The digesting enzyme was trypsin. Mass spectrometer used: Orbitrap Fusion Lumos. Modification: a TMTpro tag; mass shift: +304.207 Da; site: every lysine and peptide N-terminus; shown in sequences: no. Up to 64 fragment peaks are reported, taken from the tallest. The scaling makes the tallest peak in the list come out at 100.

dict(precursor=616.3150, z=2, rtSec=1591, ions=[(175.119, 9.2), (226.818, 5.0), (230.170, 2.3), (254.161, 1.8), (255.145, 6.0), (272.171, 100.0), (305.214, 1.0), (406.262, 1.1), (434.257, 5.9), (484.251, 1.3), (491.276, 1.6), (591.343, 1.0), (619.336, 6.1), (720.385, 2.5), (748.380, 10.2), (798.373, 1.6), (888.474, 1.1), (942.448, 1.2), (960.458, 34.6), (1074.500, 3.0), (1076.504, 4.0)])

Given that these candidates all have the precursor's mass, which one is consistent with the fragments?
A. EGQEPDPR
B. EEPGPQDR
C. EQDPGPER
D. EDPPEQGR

The peptide is EGQEPDPR (A). Matched b and y ions by option: 9 for A, 3 for B, 3 for C and 3 for D.

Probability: 0.99
Fragment matches:
mz,ion
272.17,y2
960.46,b6
748.38,b4
175.12,y1
619.34,b3
255.15,y2-NH3
434.26,b1
720.39,a4
254.16,y2-H2O
491.28,b2
798.37,y7
484.25,y4
942.45,b6-H2O
406.26,a1
591.34,a3
305.21,cleaved tag